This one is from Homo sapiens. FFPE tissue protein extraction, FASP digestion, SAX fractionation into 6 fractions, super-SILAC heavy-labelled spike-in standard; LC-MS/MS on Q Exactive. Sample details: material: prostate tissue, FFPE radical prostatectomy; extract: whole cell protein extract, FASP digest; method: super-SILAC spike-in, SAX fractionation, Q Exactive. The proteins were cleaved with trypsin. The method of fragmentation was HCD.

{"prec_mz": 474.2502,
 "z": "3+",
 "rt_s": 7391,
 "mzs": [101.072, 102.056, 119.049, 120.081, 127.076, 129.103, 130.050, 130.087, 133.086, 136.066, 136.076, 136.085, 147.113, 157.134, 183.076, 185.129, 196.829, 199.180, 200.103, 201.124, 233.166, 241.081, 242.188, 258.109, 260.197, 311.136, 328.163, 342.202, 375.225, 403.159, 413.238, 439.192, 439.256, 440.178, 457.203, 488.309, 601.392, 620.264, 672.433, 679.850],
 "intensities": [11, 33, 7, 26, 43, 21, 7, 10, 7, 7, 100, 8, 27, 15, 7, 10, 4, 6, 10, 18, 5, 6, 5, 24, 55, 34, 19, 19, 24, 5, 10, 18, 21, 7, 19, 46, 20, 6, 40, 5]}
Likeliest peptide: QAQEYEALLN[+0.9840]IK (0.99)
Mods: deamidation on N10 | Molecular formula: C63H101N15O22 | Precursor mass error: +3.0 ppm | Explained intensity: 77% | Protein match: Keratin, type I cytoskeletal 18 (KRT18, P05783) | Protein positions: 359-370 | Species: Homo sapiens
Fragment ions: a1 at 101.072 | imm(E) at 102.056 | y1-H2O at 129.103 | y1-NH3 at 130.087 | imm(Y) at 136.076 | y1 at 147.113 | internal AL-CO at 157.134 | b2-NH3 at 183.076 | internal AL at 185.129 | b2 at 200.103 | y2-H2O at 242.188 | internal QE at 258.109 | y2 at 260.197 | b3-NH3 at 311.136 | b3 at 328.163 | internal LLN[+0.9840] at 342.202 | y3 at 375.225 | internal ALLN[+0.9840] at 413.238 | b4-H2O at 439.192 | b4-NH3 at 440.178 | b4 at 457.203 | y4 at 488.309 | y5 at 601.392 | b5 at 620.264 | y6 at 672.433